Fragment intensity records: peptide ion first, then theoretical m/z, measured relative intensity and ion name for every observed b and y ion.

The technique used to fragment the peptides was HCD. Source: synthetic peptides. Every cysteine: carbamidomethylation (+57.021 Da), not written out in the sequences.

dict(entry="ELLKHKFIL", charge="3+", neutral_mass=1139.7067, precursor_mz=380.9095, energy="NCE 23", ions=[(132.102, 413, "y1"), (243.134, 22, "b2"), (245.186, 22, "y2"), (329.208, 33, "y5++"), (375.237, 1000, "b6++"), (393.255, 76, "y6++"), (448.771, 33, "b7++"), (449.797, 163, "y7++"), (505.313, 141, "b8++"), (506.339, 54, "y8++"), (520.349, 43, "y4"), (657.408, 54, "y5")])

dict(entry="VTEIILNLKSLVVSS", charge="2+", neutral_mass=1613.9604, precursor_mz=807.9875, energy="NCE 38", ions=[(106.050, 200, "y1"), (193.082, 836, "y2"), (201.123, 618, "b2"), (292.150, 109, "y3"), (330.166, 1000, "b3"), (443.250, 927, "b4"), (556.334, 563, "b5"), (669.418, 327, "b6"), (719.430, 109, "y7"), (755.466, 18, "b14++"), (783.461, 146, "b7"), (832.514, 36, "y8"), (896.545, 200, "b8"), (946.557, 36, "y9"), (1024.640, 36, "b9"), (1059.641, 36, "y10"), (1111.672, 218, "b10"), (1224.756, 73, "b11"), (1323.825, 18, "b12")])

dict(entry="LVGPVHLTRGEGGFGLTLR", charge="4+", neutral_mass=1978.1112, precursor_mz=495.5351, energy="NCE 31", ions=[(175.119, 60, "y1"), (213.160, 80, "b2"), (288.203, 20, "y2"), (389.251, 70, "y3"), (474.261, 30, "b14+++"), (502.335, 30, "y4"), (505.279, 330, "y14+++"), (538.302, 30, "y15+++"), (559.356, 70, "y5"), (570.653, 160, "y16+++"), (581.820, 20, "y11++"), (589.660, 1000, "y17+++"), (622.683, 260, "y18+++"), (632.344, 150, "y12++"), (637.354, 60, "b13++"), (688.886, 350, "y13++"), (710.888, 10, "b14++"), (739.399, 60, "b15++"), (757.415, 440, "y14++"), (806.950, 150, "y15++"), (820.468, 40, "y8"), (855.476, 40, "y16++"), (883.987, 30, "y17++"), (1006.532, 10, "y10")])

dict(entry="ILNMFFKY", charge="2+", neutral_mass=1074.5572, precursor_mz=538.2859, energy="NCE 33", ions=[(182.081, 280, "y1"), (227.175, 530, "b2"), (310.176, 910, "y2"), (341.218, 280, "b3"), (457.245, 510, "y3"), (472.259, 40, "b4"), (604.313, 520, "y4"), (735.353, 220, "y5"), (849.396, 1000, "y6"), (962.480, 540, "y7")])

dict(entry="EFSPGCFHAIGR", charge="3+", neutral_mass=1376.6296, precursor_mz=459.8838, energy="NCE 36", ions=[(175.119, 200, "y1"), (232.140, 280, "y2"), (277.118, 60, "b2"), (277.164, 320, "y5++"), (345.224, 350, "y3"), (350.698, 150, "y6++"), (416.262, 1000, "y4"), (430.713, 170, "y7++"), (459.224, 610, "y8++"), (507.751, 430, "y9++"), (551.267, 40, "y10++"), (553.320, 790, "y5"), (700.389, 510, "y6"), (860.420, 210, "y7"), (917.441, 520, "y8"), (1014.494, 30, "y9")])

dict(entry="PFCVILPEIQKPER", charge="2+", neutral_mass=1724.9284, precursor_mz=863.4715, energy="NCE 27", ions=[(245.128, 42, "b2"), (401.214, 83, "y3"), (405.159, 208, "b3"), (504.228, 292, "b4"), (617.312, 542, "b5"), (730.396, 333, "b6"), (741.411, 125, "y12++"), (996.547, 1000, "y8"), (1109.631, 375, "y9"), (1222.715, 250, "y10"), (1321.784, 83, "y11")])

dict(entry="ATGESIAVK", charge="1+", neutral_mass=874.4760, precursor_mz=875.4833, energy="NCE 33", ions=[(147.113, 330, "y1"), (173.092, 130, "b2"), (230.114, 30, "b3"), (246.181, 280, "y2"), (317.218, 1000, "y3"), (359.156, 430, "b4"), (430.302, 340, "y4"), (446.188, 430, "b5"), (517.334, 500, "y5"), (559.272, 420, "b6"), (630.309, 460, "b7"), (646.377, 70, "y6"), (703.398, 220, "y7"), (729.378, 170, "b8"), (804.446, 70, "y8")])

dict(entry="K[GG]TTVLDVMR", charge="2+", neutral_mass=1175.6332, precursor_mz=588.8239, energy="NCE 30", ions=[(175.119, 80, "y1"), (306.159, 50, "y2"), (344.193, 160, "b2"), (405.228, 200, "y3"), (445.241, 70, "b3"), (520.255, 200, "y4"), (544.309, 80, "b4"), (633.339, 360, "y5"), (657.393, 40, "b5"), (732.407, 280, "y6"), (772.420, 40, "b6"), (833.455, 1000, "y7"), (871.488, 20, "b7"), (934.503, 460, "y8"), (1002.529, 10, "b8")])

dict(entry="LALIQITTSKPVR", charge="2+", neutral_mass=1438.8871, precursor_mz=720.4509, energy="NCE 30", ions=[(185.128, 290, "b2"), (298.213, 750, "b3"), (411.297, 180, "b4"), (451.277, 10, "y8++"), (499.335, 150, "y4"), (515.306, 130, "y9++"), (539.355, 210, "b5"), (571.848, 240, "y10++"), (586.367, 190, "y5"), (628.390, 310, "y11++"), (652.439, 80, "b6"), (663.909, 100, "y12++"), (687.415, 240, "y6"), (753.487, 10, "b7"), (788.462, 810, "y7"), (901.547, 670, "y8"), (1029.605, 1000, "y9"), (1142.689, 220, "y10"), (1255.773, 70, "y11")])

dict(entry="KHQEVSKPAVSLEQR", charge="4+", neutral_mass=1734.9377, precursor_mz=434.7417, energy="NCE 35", ions=[(175.119, 320, "y1"), (197.614, 20, "b3++"), (262.135, 70, "b4++"), (266.161, 140, "b2"), (273.156, 50, "y4++"), (303.178, 840, "y2"), (311.669, 50, "b5++"), (312.175, 20, "b8+++"), (316.672, 20, "y5++"), (335.854, 20, "b9+++"), (394.220, 60, "b3"), (397.888, 10, "b11+++"), (419.233, 40, "b7++"), (432.220, 1000, "y3"), (450.251, 40, "y8++"), (467.759, 20, "b8++"), (503.277, 80, "b9++"), (523.262, 70, "b4"), (545.304, 330, "y4"), (552.812, 30, "b10++"), (596.328, 40, "b11++"), (622.331, 60, "b5"), (632.336, 410, "y5"), (709.363, 60, "b6"), (731.405, 40, "y6"), (802.442, 20, "y7"), (837.458, 30, "b7"), (899.495, 50, "y8")])

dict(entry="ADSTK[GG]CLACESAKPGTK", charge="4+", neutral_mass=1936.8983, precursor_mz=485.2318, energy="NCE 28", ions=[(147.113, 50, "y1"), (187.071, 370, "b2"), (274.103, 10, "b3"), (305.182, 20, "y3"), (309.148, 30, "b5++"), (326.496, 20, "y9+++"), (344.703, 40, "y7++"), (350.175, 10, "y10+++"), (387.869, 20, "y11+++"), (389.163, 30, "b6++"), (402.235, 290, "y4"), (409.224, 40, "y8++"), (441.213, 70, "y12+++"), (481.224, 50, "b8++"), (489.240, 540, "y9++"), (521.925, 220, "y13+++"), (524.758, 1000, "y10++"), (530.330, 70, "y5"), (545.248, 10, "b14+++"), (555.608, 170, "y14+++"), (581.300, 460, "y11++"), (584.619, 610, "y15+++"), (601.367, 90, "y6"), (617.289, 190, "b5"), (622.961, 250, "y16+++"), (661.316, 650, "y12++"), (688.399, 270, "y7"), (777.320, 140, "b6"), (782.385, 170, "y13++"), (817.441, 240, "y8"), (832.908, 30, "y14++"), (890.404, 30, "b7"), (961.441, 20, "b8"), (977.472, 140, "y9"), (1048.509, 80, "y10")])